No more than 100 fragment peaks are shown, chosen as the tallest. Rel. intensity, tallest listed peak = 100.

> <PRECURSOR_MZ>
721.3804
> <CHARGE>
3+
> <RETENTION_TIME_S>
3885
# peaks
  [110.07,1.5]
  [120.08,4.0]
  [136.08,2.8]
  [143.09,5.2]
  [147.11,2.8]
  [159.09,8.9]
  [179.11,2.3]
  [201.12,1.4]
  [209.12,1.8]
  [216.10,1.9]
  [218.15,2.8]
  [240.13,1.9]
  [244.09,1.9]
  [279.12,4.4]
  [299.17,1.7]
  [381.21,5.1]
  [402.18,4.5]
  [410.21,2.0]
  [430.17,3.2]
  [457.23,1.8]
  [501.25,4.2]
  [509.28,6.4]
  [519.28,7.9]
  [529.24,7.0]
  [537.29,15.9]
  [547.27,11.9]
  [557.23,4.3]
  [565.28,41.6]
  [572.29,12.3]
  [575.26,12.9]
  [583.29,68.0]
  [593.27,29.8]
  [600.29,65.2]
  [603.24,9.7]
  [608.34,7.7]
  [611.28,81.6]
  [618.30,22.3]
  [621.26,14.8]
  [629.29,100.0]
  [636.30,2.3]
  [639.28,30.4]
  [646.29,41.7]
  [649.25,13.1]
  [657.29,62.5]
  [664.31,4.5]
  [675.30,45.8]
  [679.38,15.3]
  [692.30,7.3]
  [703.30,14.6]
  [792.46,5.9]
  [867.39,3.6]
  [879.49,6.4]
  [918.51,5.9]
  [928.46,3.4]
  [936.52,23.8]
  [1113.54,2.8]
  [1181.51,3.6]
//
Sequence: AGDWVAISGAAGGLGSLAVQYAK
Confidence in the match: 90%
Modifications: none
Molecular formula: C97H152N26O30
Monoisotopic mass: 2161.1168 Da
Intensity explained: 14%
Bond coverage: 14 of 22
Residues the ladder does not order: A1-D3, A6-A10, A11-G13
Fragment matches: 147.11: y(1), 218.15: y(2), 381.21: y(3), 509.28: y(4), 608.34: y(5), 679.38: y(6), 792.46: y(7), 879.49: y(8), 936.52: y(9), 244.09: b(3), 430.17: b(4), 529.24: b(5), 928.46: b(10), 1113.54: b(13), 201.12: y(2)-NH3, 918.51: y(9)-H2O, 216.10: a(3), 402.18: a(4), 136.08: immonium Y, 159.09: immonium W

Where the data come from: The enzyme used for digestion was trypsin.